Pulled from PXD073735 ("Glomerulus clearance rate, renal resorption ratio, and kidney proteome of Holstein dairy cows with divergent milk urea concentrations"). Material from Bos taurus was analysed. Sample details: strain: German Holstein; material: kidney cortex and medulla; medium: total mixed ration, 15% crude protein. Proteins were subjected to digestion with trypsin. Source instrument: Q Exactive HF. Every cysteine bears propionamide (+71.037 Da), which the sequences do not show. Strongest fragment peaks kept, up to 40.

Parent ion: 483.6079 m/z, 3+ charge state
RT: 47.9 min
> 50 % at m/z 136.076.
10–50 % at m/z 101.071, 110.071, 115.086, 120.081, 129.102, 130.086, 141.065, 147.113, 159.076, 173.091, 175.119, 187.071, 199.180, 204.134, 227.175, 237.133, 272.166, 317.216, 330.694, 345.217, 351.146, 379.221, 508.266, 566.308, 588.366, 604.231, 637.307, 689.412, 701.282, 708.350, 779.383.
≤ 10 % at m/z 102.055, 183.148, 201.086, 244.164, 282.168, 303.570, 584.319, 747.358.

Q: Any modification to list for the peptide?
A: None.

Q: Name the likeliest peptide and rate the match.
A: ILQGQGYTTGLIGK
Confidence: high

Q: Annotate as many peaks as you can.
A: y1 147.113, y2 204.134, y3 317.216, y5++ 244.164, y6 588.366, y7 689.412, y7++ 345.217, b2 227.175, y1-H2O 129.102, y1-NH3 130.086, a2 199.180, immonium Q 101.071, immonium Y 136.076